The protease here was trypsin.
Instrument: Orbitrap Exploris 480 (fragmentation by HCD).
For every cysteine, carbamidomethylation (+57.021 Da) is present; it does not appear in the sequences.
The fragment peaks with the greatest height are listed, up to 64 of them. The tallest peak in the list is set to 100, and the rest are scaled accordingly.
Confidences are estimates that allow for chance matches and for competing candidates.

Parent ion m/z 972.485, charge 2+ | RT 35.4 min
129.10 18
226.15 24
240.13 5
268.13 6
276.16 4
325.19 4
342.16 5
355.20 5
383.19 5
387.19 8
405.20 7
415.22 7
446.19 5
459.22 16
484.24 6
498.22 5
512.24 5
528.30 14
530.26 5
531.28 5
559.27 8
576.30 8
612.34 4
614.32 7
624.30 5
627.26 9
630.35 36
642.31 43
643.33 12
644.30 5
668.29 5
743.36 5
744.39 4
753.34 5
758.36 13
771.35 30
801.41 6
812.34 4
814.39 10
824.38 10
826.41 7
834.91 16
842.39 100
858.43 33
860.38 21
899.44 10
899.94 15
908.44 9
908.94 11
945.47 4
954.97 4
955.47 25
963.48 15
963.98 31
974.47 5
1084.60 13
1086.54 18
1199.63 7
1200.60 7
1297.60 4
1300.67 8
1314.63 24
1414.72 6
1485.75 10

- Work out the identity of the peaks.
    129.10 y1-H2O+
  226.15 internal-PK
  240.13 b3-NH3+
  276.16 y2+
  355.20 internal-PKE
  387.19 y3-H2O+
  405.20 y3+
  459.22 b5+
  484.24 internal-PKEE
  530.26 b6+
  612.34 y5-H2O+
  630.35 y5+
  644.30 b7+
  744.39 y6+
  801.41 y7+
  834.91 b17++
  858.43 y8+
  860.38 b9+
  899.44 b18++
  899.94 b18++ isotope
  908.44 y18++
  908.94 y18++ isotope
  963.48 parent-H2O++
  963.98 parent-NH3++
  1084.60 y10+
  1086.54 b11+
  1199.63 y11+
  1297.60 b14-NH3+
  1300.67 y12+
  1314.63 b14+
  1414.72 y13+
  1485.75 y14+

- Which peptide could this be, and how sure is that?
  1. KGASDANTDLIGGNPKEEK (prob. 0.99)

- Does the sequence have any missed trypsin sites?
  2 left uncut: after K1 and K16.